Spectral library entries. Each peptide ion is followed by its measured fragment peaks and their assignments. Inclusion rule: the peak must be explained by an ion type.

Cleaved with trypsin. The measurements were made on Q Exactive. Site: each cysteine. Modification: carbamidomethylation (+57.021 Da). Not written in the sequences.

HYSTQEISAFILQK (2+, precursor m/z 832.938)
110.072 : 9999 [imm. H], 301.130 : 7475 [b2], 273.135 : 7094 [a2], 120.081 : 4509 [imm. F], 1164.521 : 3513 [b10], 1017.448 : 3178 [b9], 258.143 : 3174 [y2-NH3], 136.076 : 2802 [imm. Y]
129.102 : 2668 [y1-H2O], 147.113 : 2162 [y1], 257.161 : 2062 [y2-H2O], 388.255 : 1931 [y3], 746.312 : 1850 [b6], 101.070 : 1505 [imm. Q], 242.151 : 1063 [internal LQ], 999.442 : 1020 [b9-H2O]
130.087 : 865 [y1-NH3], 859.388 : 844 [b7], 648.409 : 827 [y5], 501.339 : 640 [y4], 275.171 : 626 [y2], 446.191 : 617 [internal STQE], 419.231 : 600 [internal ISAF], 388.164 : 541 [b3]
946.415 : 535 [b8], 370.154 : 422 [b3-H2O], 464.711 : 420 [b8-H2O^2+]
Confidence in the match: 99%

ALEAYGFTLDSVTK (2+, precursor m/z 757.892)
157.134 : 9999 [a2], 185.129 : 9071 [b2], 967.510 : 6161 [y9], 136.076 : 4111 [imm. Y], 314.172 : 4094 [b3], 1130.579 : 2590 [y10], 434.263 : 2309 [y4], 763.422 : 2234 [y7]
120.081 : 1897 [imm. F], 549.288 : 1870 [y5], 1201.605 : 1722 [y11], 248.159 : 1566 [y2], 201.088 : 1442 [internal EA], 102.055 : 1429 [imm. E], 306.146 : 1382 [internal GFT], 129.103 : 1215 [y1-H2O]
235.109 : 1078 [internal AY], 147.113 : 1052 [y1], 215.140 : 812 [internal TL], 243.134 : 805 [internal LE], 662.370 : 786 [y6], 173.092 : 677 [internal EA-CO], 330.166 : 596 [internal TLD], 288.134 : 527 [internal GFT-H2O]
385.212 : 514 [b4], 207.112 : 490 [internal AY-CO], 347.228 : 490 [y3], 346.140 : 424 [internal EAY-H2O], 364.151 : 418 [internal EAY], 187.145 : 388 [internal TL-CO], 130.086 : 379 [y1-NH3], 177.102 : 328 [internal GF-CO]
183.077 : 312 [internal EA-H2O], 221.093 : 311 [internal YG], 205.097 : 281 [internal GF], 368.162 : 276 [internal YGF], 296.160 : 253 [b3-H2O], 292.131 : 240 [internal AYG]
Confidence in the match: 99%

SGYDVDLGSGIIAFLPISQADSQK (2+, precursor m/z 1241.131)
973.496 : 9999 [y9], 1304.687 : 3401 [y12], 763.359 : 3025 [y7], 1086.580 : 2883 [y10], 1417.771 : 2807 [y13], 1233.652 : 1730 [y11], 423.152 : 1396 [b4], 548.268 : 907 [y5]
612.300 : 812 [internal PISQAD], 1731.937 : 758 [y17], 1674.900 : 661 [y16], 637.246 : 604 [b6], 951.402 : 597 [b10], 477.232 : 552 [y4], 956.474 : 547 [y9-NH3], 933.397 : 534 [b10-H2O]
362.204 : 524 [y3], 955.481 : 458 [y9-H2O], 619.237 : 454 [b6-H2O], 522.221 : 407 [b5], 750.330 : 374 [b7], 732.322 : 351 [b7-H2O], 894.386 : 329 [b9], 336.119 : 327 [internal GYD]
659.300 : 321 [y6-NH3], 279.098 : 307 [internal YD], 497.273 : 301 [internal PISQA], 426.236 : 298 [internal PISQ], 504.211 : 270 [b5-H2O], 676.326 : 269 [y6], 1064.493 : 268 [b11], 1046.477 : 267 [b11-H2O]
789.345 : 254 [b8-H2O], 308.125 : 253 [b3], 402.164 : 244 [internal SQAD], 330.130 : 230 [internal DVD], 1177.567 : 183 [b12], 807.355 : 175 [b8], 1960.040 : 161 [y19], 405.142 : 154 [b4-H2O]
746.338 : 139 [y7-NH3], 745.344 : 130 [y7-H2O], 494.224 : 102 [a5]
Confidence in the match: 99%

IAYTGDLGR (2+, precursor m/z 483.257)
86.097 : 9999 [imm. L/I], 781.385 : 6464 [y7], 136.076 : 5912 [imm. Y], 618.321 : 4960 [y6], 852.422 : 4011 [y8], 345.225 : 3820 [y3], 517.274 : 3315 [y5], 157.134 : 3003 [a2]
185.129 : 2118 [b2], 763.370 : 1147 [y7-H2O], 175.119 : 1068 [y1], 265.118 : 895 [internal YT], 237.123 : 744 [internal YT-CO], 207.113 : 478 [internal AY-CO], 159.077 : 337 [internal TG], 158.093 : 305 [y1-NH3]
274.104 : 249 [internal TGD], 834.412 : 243 [y8-H2O], 328.199 : 242 [y3-NH3], 460.254 : 234 [y4], 232.142 : 227 [y2], 500.248 : 224 [y5-NH3], 171.113 : 219 [internal LG], 74.061 : 214 [imm. T]
215.115 : 211 [y2-NH3], 88.040 : 198 [imm. D], 417.711 : 198 [y8-H2O^2+], 235.109 : 194 [internal AY], 348.194 : 183 [b3], 437.168 : 153 [internal YTGD], 336.156 : 114 [internal AYT], 601.301 : 111 [y6-NH3]
600.311 : 103 [y6-H2O]
Confidence in the match: 99%